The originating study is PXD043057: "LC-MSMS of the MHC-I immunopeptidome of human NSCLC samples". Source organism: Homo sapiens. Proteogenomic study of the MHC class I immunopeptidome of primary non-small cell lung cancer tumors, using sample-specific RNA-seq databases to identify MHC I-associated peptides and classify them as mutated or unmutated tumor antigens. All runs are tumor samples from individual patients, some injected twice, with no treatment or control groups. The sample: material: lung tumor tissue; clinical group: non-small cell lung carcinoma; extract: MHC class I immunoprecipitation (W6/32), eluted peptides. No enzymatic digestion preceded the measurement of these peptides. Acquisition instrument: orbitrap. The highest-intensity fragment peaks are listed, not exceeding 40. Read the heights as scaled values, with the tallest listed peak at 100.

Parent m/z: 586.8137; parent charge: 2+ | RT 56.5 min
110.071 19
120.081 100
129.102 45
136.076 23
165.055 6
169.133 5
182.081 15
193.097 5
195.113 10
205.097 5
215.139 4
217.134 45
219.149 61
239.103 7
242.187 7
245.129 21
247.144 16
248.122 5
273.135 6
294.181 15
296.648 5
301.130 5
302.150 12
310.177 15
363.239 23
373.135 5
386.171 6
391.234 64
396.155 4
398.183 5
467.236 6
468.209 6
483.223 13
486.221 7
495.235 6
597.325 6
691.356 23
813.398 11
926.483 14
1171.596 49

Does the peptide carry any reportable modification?
None.

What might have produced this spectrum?
- FVLTDSSLKY	99%

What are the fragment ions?
182.081 is y1; 310.177 is y2; 597.325 is y5; 813.398 is y7; 926.483 is y8; 247.144 is b2; 219.149 is a2; 120.081 is immonium F; 136.076 is immonium Y
Probable second peptide in the scan: HYPPPVPFGY, charge 2, m/z 587.29; its peaks: 239.103 is y2; 301.130 is b2; 386.171 is y3; 398.183 is b3; 483.223 is y4; 495.235 is b4; 691.356 is b6